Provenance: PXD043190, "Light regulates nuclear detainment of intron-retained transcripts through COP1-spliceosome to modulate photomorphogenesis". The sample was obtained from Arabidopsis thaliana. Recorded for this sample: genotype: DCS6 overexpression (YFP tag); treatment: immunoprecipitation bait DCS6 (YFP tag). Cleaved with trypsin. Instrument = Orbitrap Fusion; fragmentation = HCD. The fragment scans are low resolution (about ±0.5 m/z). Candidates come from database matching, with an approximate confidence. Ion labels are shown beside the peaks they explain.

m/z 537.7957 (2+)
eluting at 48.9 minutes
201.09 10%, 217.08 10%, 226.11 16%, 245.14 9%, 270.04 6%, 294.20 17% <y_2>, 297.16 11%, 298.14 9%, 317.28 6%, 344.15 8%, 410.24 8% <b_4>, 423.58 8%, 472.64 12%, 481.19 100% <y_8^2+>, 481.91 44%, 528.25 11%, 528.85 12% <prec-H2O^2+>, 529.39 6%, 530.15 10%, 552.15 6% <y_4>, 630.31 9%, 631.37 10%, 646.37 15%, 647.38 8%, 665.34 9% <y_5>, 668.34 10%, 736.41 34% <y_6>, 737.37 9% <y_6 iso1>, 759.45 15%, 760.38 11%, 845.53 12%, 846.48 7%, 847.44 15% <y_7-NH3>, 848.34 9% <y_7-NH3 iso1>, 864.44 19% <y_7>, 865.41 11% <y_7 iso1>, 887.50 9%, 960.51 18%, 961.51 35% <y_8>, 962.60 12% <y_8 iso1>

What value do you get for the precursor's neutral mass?
1073.577 Da, where the mass equals 2 times (m/z − 1.00728).

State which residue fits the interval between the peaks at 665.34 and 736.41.
Difference 71.07, in line with alanine (A) (residue mass 71.04).

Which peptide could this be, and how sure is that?
IPQAIEEFK (very high, 99%)

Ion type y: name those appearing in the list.
y2, y4, y5, y6, y7 and y8.